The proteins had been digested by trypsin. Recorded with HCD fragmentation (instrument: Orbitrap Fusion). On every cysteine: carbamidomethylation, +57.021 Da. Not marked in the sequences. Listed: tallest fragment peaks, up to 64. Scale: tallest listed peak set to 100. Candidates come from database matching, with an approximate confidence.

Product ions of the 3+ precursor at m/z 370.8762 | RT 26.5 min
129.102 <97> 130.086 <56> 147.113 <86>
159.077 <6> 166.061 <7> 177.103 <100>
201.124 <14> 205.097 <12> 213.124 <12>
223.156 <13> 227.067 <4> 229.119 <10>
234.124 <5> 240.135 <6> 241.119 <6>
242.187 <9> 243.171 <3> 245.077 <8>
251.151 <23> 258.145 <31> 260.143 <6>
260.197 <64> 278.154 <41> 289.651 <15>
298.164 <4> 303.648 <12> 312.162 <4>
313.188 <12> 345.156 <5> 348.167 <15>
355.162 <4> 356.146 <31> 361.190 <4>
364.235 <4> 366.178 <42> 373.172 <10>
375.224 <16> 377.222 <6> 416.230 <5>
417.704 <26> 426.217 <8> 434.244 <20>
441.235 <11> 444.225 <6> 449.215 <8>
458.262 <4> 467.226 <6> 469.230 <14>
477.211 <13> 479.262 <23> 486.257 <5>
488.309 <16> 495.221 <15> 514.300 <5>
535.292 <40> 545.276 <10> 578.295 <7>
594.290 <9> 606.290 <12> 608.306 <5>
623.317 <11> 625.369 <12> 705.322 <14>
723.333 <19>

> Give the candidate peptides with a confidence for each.
KEDIHIDLK
Estimated probability: 99%

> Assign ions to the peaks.
147.113 (y1), 260.197 (y2), 375.224 (y3), 488.309 (y4), 625.369 (y5), 313.188 (y5^2), 258.145 (b2), 373.172 (b3), 486.257 (b4), 623.317 (b5), 312.162 (b5^2), 426.217 (b7^2), 129.102 (y1-18), 130.086 (y1-17), 242.187 (y2-18), 243.171 (y2-17), 240.135 (b2-18), 241.119 (b2-17), 355.162 (b3-18), 356.146 (b3-17), 469.230 (b4-17), 606.290 (b5-17), 303.648 (b5-17^2), 417.704 (b7-17^2), 458.262 (a4), 364.235 (internal-IHI), 366.178 (internal-DIH), 479.262 (internal-DIHI), 495.221 (internal-EDIH)

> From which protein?
Heat-shock protein Hsp20 (CFH80_01095, A0A2D3WHF0, Sulfurospirillum cavolei), residues 59 to 67; it is shared, with other genes numbering 1.

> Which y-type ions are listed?
y1, y2, y3, y4 and y5.